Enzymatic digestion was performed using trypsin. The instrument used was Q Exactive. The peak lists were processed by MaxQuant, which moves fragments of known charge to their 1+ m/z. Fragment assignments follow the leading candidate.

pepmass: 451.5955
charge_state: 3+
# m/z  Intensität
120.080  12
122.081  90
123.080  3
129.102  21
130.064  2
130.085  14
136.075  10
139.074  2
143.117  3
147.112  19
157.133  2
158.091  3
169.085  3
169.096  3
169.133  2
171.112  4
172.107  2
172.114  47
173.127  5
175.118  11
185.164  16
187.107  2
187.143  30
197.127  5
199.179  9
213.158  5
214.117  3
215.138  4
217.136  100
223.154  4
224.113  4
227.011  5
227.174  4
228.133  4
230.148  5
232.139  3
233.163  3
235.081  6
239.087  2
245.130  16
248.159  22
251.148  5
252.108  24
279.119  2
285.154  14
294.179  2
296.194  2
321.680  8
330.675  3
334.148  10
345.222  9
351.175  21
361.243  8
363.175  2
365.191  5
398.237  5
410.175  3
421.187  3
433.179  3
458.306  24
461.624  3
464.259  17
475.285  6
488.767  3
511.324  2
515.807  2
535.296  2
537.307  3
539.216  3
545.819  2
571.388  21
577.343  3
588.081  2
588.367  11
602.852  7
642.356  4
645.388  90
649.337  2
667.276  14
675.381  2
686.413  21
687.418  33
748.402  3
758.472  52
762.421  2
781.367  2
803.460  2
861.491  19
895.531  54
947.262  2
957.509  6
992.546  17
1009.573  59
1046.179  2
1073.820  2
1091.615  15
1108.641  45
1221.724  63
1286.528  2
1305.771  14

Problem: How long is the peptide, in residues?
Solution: It has 12 residues.

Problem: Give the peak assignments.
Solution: 129.102 y1-H2O, 130.085 y1-NH3, 143.117 LG-CO internal, 147.112 y1, 171.112 LG internal, 185.164 LV-CO internal, 187.143 LT-CO internal, 197.127 LT-H2O internal, 213.158 LV internal, 214.117 VN internal, 215.138 LT internal, 217.136 a2, 223.154 HL-CO internal, 224.113 NH-CO internal, 228.133 LN internal, 230.148 y2-H2O, 245.130 b2, 248.159 y2, 251.148 HL internal, 252.108 NH internal, 285.154 GLN internal, 351.175 VNH internal, 361.243 y3, 365.191 NHL internal, 398.237 LGLN internal, 464.259 LVNH internal, 475.285 y4, 545.819 y10-H2O²⁺, 588.367 y5, 602.852 y11-NH3²⁺, 645.388 y6, 758.472 y7, 895.531 y8, 1009.573 y9, 1091.615 y10-NH3, 1108.641 y10, 1221.724 y11

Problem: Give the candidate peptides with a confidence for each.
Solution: {"MLVNHLGLNLTK": "99%"}

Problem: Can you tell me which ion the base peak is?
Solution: The peak at m/z 217.136 comes from a2, that is, the first 2 residues (ML), charge 1+, minus CO.

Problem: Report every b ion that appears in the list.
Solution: b2.